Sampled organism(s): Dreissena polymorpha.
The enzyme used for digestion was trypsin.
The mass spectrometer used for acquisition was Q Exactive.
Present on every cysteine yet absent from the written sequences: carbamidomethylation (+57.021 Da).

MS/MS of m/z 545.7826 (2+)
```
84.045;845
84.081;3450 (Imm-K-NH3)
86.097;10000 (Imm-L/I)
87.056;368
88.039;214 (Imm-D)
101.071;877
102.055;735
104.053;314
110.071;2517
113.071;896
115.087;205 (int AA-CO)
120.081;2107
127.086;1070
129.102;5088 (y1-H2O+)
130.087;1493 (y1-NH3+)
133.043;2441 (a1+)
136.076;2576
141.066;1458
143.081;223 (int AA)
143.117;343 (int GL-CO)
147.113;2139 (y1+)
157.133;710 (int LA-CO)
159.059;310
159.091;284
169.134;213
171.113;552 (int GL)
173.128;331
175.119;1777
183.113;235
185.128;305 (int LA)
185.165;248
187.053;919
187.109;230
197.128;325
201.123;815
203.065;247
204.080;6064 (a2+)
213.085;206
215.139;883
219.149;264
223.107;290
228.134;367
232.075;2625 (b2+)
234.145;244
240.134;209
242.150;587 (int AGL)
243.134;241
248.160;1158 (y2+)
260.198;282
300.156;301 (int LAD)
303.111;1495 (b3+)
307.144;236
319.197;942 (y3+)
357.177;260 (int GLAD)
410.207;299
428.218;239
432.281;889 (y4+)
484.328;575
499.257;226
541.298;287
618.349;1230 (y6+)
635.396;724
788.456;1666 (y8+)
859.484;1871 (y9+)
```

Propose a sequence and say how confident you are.
CAAGLADLATK
Confidence: 99%

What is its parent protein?
PCI domain-containing protein (DPMN_026944, A0A9D4LW45), residues 27 to 37.